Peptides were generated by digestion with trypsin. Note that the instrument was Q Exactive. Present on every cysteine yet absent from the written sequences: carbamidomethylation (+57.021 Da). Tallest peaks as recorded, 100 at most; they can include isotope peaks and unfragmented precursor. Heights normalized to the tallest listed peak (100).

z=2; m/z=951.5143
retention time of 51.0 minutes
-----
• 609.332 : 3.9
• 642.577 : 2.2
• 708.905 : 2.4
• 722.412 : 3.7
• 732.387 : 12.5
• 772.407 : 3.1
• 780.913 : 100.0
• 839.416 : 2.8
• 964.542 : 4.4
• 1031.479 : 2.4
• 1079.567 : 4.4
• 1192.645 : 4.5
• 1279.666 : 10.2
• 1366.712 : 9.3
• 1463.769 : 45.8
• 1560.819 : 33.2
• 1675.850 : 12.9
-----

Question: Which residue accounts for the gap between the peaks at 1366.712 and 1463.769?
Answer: The residue mass of proline (P) is 97.053, which matches the gap of 97.057.

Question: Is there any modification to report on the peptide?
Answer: None.

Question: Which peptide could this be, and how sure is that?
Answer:
#1 LIDPPSSLDELLSFLDK [0.99]

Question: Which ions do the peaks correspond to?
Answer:
609.332: y5
722.412: y6
964.542: y8
1079.567: y9
1192.645: y10
1366.712: y12
1463.769: y13
732.387: y13++
1560.819: y14
780.913: y14++
1675.850: y15
772.407: y14-NH3++

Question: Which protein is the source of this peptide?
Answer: Sister chromatid cohesion protein PDS5 homolog C (PDS5C, Q8GUP3), residues 19 to 35; number of other genes with the same peptide: 1.